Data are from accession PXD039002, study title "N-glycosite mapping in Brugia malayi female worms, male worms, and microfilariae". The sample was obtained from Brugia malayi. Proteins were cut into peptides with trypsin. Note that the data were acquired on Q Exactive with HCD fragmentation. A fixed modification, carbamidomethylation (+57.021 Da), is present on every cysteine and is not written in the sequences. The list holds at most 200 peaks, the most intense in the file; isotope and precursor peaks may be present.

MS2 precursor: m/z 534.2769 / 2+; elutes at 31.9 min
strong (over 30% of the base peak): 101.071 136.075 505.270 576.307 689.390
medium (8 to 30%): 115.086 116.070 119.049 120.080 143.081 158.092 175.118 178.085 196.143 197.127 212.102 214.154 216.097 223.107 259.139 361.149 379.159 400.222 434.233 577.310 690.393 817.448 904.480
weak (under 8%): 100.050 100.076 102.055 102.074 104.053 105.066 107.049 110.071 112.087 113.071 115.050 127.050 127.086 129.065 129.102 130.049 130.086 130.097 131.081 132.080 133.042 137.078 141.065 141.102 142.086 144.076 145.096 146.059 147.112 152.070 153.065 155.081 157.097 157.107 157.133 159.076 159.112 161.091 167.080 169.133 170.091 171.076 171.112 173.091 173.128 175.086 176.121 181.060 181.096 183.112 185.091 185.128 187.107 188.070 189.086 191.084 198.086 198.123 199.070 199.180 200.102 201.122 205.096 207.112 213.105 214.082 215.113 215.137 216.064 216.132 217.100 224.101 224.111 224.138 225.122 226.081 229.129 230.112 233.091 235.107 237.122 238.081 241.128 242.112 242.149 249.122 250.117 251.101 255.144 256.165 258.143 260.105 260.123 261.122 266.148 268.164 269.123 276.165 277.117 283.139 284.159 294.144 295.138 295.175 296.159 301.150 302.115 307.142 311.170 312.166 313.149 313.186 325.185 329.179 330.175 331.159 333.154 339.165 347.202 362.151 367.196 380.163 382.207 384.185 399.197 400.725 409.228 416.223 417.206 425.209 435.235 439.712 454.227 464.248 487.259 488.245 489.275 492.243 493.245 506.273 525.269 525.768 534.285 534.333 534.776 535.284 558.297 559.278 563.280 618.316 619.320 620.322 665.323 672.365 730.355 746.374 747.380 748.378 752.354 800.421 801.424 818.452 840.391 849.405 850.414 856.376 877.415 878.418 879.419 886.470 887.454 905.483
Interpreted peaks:
175.12 y1 +R
276.17 y2 +T
347.20 y3 +A
434.23 y4 +S
505.27 y5 +A
576.31 y6 +A
689.39 y7 +I
817.45 y8 +Q
409.23 y8^2
904.48 y9 +S
251.10 b2 +YS
379.16 b3 +Q
492.24 b4 +I
563.28 b5 +A
157.11 y1-H2O
158.09 y1-NH3
259.14 y2-NH3
330.18 y3-NH3
416.22 y4-H2O
417.21 y4-NH3
487.26 y5-H2O
488.25 y5-NH3
558.30 y6-H2O
559.28 y6-NH3
672.37 y7-NH3
800.42 y8-NH3
400.22 y8-H2O^2
886.47 y9-H2O
887.45 y9-NH3
233.09 b2-H2O
361.15 b3-H2O
223.11 a2
464.25 a4
535.28 a5
525.27 precursor-H2O^2
115.09 internal AA-CO
131.08 internal AS-CO
141.07 internal AS-H2O
143.08 internal AA
145.10 internal AT-CO
155.08 internal AT-H2O
157.13 internal IA-CO
159.08 internal AS
173.09 internal AT
185.13 internal IA
198.09 internal SQ-H2O
212.10 internal AAS-H2O
214.15 internal QI-CO
216.10 internal SQ
230.11 internal AAS
242.11 internal SAT-H2O
242.15 internal QI
256.17 internal IAA
260.12 internal SAT
301.15 internal AASA
311.17 internal SQI-H2O
313.19 internal QIA
329.18 internal SQI
331.16 internal ASAT
101.07 Q immonium
112.09 R-NH3 immonium
136.08 Y immonium
102.07 Q immonium+i
137.08 Y immonium+i
176.12 y1+i
213.11 internal AAS-H2O+i
217.10 internal SQ+i
224.11 a2+i
362.15 b3-H2O+i
380.16 b3+i
400.73 y8-H2O^2+i
435.24 y4+i
493.25 b4+i
506.27 y5+i
525.77 precursor-H2O^2+i
577.31 y6+i
690.39 y7+i
801.42 y8-NH3+i
818.45 y8+i
905.48 y9+i
Proposed sequence: YSQIAASATR - firm
Matched intensity: 69%
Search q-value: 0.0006
Protein: ATP synthase epsilon chain, mitochondrial, putative (bma-hpo-18, A0A0J9XXR1)
Position in protein: 22-31
Observed mass: 1066.539 Da